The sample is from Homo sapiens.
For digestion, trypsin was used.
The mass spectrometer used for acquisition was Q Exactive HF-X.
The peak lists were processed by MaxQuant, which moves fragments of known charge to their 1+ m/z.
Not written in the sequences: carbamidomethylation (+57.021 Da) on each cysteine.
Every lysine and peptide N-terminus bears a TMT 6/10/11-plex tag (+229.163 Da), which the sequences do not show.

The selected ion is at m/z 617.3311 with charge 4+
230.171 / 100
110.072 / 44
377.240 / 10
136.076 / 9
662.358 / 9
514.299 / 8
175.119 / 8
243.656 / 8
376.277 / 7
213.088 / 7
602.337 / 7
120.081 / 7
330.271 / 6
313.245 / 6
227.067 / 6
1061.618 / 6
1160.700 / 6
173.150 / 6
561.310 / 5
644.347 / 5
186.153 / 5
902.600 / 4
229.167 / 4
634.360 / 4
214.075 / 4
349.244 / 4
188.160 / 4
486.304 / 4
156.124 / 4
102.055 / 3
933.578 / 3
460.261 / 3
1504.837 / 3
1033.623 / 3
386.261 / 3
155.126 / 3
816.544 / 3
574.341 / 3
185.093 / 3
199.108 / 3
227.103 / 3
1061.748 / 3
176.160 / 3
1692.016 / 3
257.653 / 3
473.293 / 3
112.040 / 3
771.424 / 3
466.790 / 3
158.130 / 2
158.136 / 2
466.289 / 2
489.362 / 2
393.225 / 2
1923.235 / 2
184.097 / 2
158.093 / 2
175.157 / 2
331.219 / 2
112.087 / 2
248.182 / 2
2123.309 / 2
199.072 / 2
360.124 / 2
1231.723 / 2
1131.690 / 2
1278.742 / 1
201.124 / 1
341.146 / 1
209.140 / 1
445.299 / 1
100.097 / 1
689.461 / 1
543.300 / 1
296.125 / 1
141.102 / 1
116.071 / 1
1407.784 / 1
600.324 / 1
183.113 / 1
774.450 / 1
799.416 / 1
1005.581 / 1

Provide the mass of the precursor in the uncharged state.
2465.295 Da [(m/z − 1.00728) × 4].

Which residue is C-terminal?
Arginine, i.e. R.

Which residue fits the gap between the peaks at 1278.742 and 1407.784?
With a residue mass of 129.043, glutamate (E) matches the gap of 129.042.

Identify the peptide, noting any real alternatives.
TETTHYPENFDLKGSLR (high)

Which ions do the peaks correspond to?
immonium E 102.055
immonium H 110.072
immonium R-NH3 112.087
immonium F 120.081
immonium Y 136.076
y1-NH3 158.093
y1 175.119
intact tag 230.171
b1 331.219
int PEN 341.146
y5-H2O++ 386.261
b2 460.261
b3-H2O 543.300
b3 561.310
y8-NH3++ 574.341
a4 634.360
b4-H2O 644.347
b4 662.358
a5 771.424
b5 799.416
y6 902.600
y9 1278.742
y10 1407.784
y11 1504.837